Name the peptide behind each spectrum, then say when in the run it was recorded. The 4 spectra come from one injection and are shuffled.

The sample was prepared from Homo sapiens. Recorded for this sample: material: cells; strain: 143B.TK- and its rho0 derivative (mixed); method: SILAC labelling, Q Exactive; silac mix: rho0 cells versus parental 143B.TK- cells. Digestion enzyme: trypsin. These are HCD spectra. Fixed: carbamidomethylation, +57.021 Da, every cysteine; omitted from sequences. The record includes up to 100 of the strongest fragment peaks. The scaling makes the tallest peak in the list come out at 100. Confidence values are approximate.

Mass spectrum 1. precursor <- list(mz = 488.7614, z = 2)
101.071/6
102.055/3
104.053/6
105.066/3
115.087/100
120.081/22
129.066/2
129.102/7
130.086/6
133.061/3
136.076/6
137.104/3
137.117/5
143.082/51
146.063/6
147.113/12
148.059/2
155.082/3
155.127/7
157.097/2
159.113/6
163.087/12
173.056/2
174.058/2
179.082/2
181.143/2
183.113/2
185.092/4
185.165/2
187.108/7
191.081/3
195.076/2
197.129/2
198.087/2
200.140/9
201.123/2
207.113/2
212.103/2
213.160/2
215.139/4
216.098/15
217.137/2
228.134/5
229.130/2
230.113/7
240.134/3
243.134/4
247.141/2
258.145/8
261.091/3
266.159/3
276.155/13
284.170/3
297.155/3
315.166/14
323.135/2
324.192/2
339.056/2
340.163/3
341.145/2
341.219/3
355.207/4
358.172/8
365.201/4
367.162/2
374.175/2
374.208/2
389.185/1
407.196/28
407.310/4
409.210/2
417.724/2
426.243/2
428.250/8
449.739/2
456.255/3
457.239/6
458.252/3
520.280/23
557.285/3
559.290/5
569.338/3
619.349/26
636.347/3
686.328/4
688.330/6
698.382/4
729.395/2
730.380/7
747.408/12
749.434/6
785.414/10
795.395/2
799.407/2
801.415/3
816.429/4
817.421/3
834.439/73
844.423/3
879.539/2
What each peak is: 147.113 is y1 | 276.155 is y2 | 407.196 is y3 | 520.280 is y4 | 619.349 is y5 | 747.408 is y6 | 374.208 is y6²⁺ | 834.439 is y7 | 417.724 is y7²⁺ | 143.082 is b1 | 230.113 is b2 | 358.172 is b3 | 457.239 is b4 | 129.102 is y1-H2O | 130.086 is y1-NH3 | 258.145 is y2-H2O | 389.185 is y3-H2O | 729.395 is y6-H2O | 730.380 is y6-NH3 | 365.201 is y6-H2O²⁺ | 816.429 is y7-H2O | 409.210 is y7-NH3²⁺ | 212.103 is b2-H2O | 340.163 is b3-H2O | 341.145 is b3-NH3 | 115.087 is a1 | 185.165 is int VI-CO | 198.087 is int SQ-H2O | 200.140 is int QV-CO | 213.160 is int VI | 216.098 is int SQ | 228.134 is int QV | 261.091 is int ME | 297.155 is int SQV-H2O | 315.166 is int SQV | 341.219 is int QVI | 374.175 is int IME | 428.250 is int SQVI | 101.071 is imm. Q | 102.055 is imm. E | 104.053 is imm. M
Peptide: (carb)-VSQVIMEK
Confidence: 0.99
Alternative assignments: none found
Elution time: 112.6 minutes

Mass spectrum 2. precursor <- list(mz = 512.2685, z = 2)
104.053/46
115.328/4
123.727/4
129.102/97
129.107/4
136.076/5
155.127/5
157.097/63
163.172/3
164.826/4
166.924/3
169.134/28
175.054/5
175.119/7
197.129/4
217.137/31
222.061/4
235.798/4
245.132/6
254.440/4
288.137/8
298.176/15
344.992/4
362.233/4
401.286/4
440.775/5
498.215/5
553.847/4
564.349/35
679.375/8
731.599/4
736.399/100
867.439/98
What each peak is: 175.119 is y1 | 401.286 is y3 | 564.349 is y4 | 679.375 is y5 | 736.399 is y6 | 867.439 is y7 | 157.097 is b1 | 288.137 is b2 | 129.102 is a1 | 104.053 is imm. M | 136.076 is imm. Y
Peptide: (carb)-LMGDYLLR
Confidence: 0.99
Alternative assignments: none found
Elution time: 178.7 minutes

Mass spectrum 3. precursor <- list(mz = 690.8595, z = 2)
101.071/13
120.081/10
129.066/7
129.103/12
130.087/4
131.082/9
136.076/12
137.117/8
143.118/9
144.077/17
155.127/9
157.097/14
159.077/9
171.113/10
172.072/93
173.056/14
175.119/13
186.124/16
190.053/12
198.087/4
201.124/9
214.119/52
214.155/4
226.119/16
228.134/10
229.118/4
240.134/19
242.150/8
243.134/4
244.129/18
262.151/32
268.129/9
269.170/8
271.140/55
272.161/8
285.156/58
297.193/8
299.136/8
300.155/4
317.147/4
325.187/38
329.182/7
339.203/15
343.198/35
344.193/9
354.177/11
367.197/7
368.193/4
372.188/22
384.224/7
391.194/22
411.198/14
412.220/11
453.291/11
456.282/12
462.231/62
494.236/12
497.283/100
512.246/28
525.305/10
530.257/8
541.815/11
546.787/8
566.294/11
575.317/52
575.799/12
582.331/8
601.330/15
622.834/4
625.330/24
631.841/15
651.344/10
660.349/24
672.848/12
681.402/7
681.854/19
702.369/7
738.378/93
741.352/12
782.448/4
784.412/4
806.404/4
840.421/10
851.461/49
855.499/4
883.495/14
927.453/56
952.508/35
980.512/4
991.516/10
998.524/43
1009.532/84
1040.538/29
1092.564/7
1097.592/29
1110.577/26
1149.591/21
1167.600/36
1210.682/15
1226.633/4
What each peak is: 175.119 is y1 | 262.151 is y2 | 391.194 is y3 | 462.231 is y4 | 575.317 is y5 | 738.378 is y6 | 851.461 is y7 | 952.508 is y8 | 1009.532 is y9 | 1110.577 is y10 | 1167.600 is y11 | 214.119 is b2 | 271.140 is b3 | 372.188 is b4 | 530.257 is b6 | 806.404 is b8 | 991.516 is y9-H2O | 1092.564 is y10-H2O | 546.787 is y10-H2O²⁺ | 1149.591 is y11-H2O | 631.841 is y12-H2O²⁺ | 354.177 is b4-H2O | 411.198 is b5-H2O | 512.246 is b6-H2O | 625.330 is b7-H2O | 186.124 is a2 | 344.193 is a4 | 681.854 is precursor-H2O²⁺ | 131.082 is int GT-CO | 143.118 is int LG-CO | 159.077 is int GT | 171.113 is int LG | 272.161 is int LGT | 317.147 is int GTGT | 329.182 is int LGTG | 136.076 is imm. Y
Peptide: (carb)-GLGTGTLYIAESR
Confidence: 0.99
Alternative assignments: none found
Elution time: 154.4 minutes

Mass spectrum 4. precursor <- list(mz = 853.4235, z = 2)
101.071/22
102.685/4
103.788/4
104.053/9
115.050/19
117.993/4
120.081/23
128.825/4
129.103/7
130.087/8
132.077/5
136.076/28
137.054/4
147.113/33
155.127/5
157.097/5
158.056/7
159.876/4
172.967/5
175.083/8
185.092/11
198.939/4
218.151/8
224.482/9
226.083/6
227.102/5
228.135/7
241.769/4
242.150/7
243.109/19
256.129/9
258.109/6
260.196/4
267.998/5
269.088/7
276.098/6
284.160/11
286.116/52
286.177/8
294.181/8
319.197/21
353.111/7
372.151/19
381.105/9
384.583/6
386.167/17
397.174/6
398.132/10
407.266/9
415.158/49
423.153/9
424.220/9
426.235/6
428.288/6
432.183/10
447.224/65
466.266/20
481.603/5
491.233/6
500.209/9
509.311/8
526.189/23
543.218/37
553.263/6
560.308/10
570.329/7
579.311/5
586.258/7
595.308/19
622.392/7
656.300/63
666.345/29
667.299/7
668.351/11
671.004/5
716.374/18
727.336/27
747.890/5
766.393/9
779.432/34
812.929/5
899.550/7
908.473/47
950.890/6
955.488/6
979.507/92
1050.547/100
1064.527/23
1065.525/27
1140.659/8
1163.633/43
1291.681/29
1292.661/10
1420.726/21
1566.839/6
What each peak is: 147.113 is y1 | 218.151 is y2 | 319.197 is y3 | 466.266 is y4 | 595.308 is y5 | 666.345 is y6 | 779.432 is y7 | 908.473 is y8 | 979.507 is y9 | 1050.547 is y10 | 1163.633 is y11 | 1291.681 is y12 | 1420.726 is y13 | 158.056 is b1 | 286.116 is b2 | 415.158 is b3 | 543.218 is b4 | 656.300 is b5 | 727.336 is b6 | 129.103 is y1-H2O | 130.087 is y1-NH3 | 766.393 is y14-NH3²⁺ | 269.088 is b2-NH3 | 398.132 is b3-NH3 | 526.189 is b4-NH3 | 242.150 is int QL | 258.109 is int QE | 386.167 is int QEQ | 101.071 is imm. Q | 120.081 is imm. F
Peptide: (carb)-NQEQLAAELAEFTAK
Confidence: 0.99
Alternative assignments: none found
Elution time: 183.7 minutes